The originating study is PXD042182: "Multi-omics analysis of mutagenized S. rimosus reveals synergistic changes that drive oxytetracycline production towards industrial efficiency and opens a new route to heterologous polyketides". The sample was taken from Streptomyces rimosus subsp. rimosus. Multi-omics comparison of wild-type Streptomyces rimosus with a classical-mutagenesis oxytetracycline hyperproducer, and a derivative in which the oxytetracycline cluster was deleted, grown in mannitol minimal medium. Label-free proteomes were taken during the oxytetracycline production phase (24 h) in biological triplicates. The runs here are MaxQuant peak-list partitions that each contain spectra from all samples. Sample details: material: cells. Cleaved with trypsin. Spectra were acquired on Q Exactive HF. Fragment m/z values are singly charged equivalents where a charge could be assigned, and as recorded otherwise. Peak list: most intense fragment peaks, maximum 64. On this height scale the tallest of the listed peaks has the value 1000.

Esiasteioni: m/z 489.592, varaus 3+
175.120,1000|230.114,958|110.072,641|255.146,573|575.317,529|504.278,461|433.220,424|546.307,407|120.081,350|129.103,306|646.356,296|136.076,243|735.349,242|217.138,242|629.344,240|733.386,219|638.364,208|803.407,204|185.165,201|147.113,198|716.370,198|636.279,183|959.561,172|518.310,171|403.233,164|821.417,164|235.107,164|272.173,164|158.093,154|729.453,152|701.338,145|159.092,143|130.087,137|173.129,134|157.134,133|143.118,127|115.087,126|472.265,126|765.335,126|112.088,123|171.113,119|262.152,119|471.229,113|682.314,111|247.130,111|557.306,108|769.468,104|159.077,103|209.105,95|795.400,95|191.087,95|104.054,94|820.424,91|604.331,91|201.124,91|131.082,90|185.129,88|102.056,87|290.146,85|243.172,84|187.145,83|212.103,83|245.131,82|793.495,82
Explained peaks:
175.120	y1 +R
290.146	y2 +D
403.233	y3 +L
504.278	y4 +T
575.317	y5 +A
646.356	y6 +A
733.386	y7 +S
820.424	y8 +S
433.220	b3 +REF
546.307	b4 +I
821.417	b7 +TSS
158.093	y1-NH3
557.306	y5-H2O
629.344	b5-H2O
716.370	b6-H2O
803.407	b7-H2O
518.310	a4
212.103	SAA-H2O internal
230.114	SAA internal
102.056	imm. E
112.088	imm. R-NH3
120.081	imm. F
Rank 1: REFITSSAATLDR - 99%
Modified residues: none | Molecular formula: C62H103N19O22 | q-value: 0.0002 | Protein's organism: Streptomyces rimosus | Order not fixed by the main ion series: R1-F3